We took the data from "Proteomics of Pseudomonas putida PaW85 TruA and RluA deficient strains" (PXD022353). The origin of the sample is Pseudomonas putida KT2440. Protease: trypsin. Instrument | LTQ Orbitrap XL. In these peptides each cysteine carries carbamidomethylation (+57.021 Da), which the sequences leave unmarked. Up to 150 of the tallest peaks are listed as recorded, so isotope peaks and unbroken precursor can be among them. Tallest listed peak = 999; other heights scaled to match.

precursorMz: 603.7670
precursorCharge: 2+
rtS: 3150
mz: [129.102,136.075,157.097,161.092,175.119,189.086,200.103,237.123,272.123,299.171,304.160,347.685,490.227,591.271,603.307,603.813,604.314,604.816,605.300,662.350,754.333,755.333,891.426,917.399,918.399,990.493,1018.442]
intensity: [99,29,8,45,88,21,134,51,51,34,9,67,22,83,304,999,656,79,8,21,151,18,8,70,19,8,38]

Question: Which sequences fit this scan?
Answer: TSTYYTGEER (0.99)

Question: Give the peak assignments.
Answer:
  175.12 y1
  304.16 y2
  490.23 y4
  591.27 y5
  754.33 y6
  917.40 y7
  1018.44 y8
  189.09 b2
  272.12 b3-H2O
  161.09 a2
  136.08 Y immonium
  755.33 y6 iso1
  918.40 y7 iso1